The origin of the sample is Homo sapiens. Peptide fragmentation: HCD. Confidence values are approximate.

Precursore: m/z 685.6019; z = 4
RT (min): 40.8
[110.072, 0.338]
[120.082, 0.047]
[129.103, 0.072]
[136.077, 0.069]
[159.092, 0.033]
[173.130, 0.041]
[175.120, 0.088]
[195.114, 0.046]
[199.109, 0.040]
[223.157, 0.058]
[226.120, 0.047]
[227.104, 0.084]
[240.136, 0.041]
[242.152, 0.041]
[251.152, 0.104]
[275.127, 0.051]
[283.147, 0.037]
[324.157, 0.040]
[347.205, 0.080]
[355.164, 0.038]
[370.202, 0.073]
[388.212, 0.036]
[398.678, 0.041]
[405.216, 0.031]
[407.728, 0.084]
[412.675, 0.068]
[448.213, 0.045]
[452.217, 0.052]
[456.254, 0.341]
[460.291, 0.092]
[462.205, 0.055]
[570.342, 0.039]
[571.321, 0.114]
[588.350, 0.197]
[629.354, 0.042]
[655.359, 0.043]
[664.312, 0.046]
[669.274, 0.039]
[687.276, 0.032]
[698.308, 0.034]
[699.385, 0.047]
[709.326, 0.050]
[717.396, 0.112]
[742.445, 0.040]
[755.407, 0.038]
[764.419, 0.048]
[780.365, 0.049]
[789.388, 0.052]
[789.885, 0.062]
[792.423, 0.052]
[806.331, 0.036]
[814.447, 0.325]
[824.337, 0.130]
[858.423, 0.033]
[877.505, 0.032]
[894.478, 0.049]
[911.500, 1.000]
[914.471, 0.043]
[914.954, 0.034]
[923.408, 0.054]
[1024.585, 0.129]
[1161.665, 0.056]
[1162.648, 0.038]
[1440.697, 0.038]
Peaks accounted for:
y1 +R	175.120
y3 +AT	347.205
y4 +L	460.291
y5 +Q	588.350
y6 +E	717.396
y7 +P	814.447
y7^2	407.728
y8 +P	911.500
y8^2	456.254
y9 +L	1024.585
b6	687.276
b7 +H	824.337
b7^2	412.675
b8 +V	923.408
b8^2	462.205
b11^2 +YLQ	664.312
b12 +L	1440.697
b13^2 +H	789.388
y5-H2O	570.342
y5-NH3	571.321
y6-H2O	699.385
y8-NH3	894.478
b6-H2O	669.274
b7-H2O	806.331
int. PP	195.114
int. PE-CO	199.109
int. LH-CO	223.157
int. PE	227.104
int. LQ	242.152
int. LH	251.152
int. HH	275.127
int. PPE	324.157
int. PEQ	355.164
int. LHH	388.212
int. YLQ	405.216
int. PPEQ	452.217
imm(H)	110.072
imm(Y)	136.077
b13^2+i	789.885
Candidates, best first:
- C[Carbamidomethyl]GPEKDHVYLQLHHLPPEQLATR picked at isotope +1 (confidence 60%)
- C[Carbamidomethyl]GPEKDHVYLQ[Deamidated]LHHLPPEQLATR (confidence 30%)
Either deamidation, or the instrument picked a heavier isotope.
Organism: Homo sapiens
Neutral mass: 2738.378 Da (M+1 peak)